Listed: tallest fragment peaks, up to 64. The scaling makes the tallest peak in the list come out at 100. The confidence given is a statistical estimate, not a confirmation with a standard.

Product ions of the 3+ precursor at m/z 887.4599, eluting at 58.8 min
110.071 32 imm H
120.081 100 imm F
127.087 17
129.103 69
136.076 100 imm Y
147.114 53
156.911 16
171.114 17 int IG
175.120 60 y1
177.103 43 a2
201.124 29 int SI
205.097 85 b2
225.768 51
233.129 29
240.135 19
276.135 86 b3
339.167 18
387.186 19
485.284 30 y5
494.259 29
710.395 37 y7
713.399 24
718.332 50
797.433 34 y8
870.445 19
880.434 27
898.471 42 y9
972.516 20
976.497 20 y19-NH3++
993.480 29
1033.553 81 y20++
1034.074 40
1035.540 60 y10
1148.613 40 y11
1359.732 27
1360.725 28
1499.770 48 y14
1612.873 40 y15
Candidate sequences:
* GFAMSTPSIGVISTYLHTSPQPGVGR (90%)
Elemental formula: C118H186N32O36S
Theoretical neutral mass: 2659.3428 Da
Error: +5.7 ppm
Explained intensity: 63%
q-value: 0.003
Precursor neutral mass: 2659.358 Da
Residues the ladder does not order: G1-F2, M4-T6, P7-V11, S13-Y15, P20-Q21, P22-G25

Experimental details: Proteins were subjected to digestion with trypsin. Ions fragmented via HCD.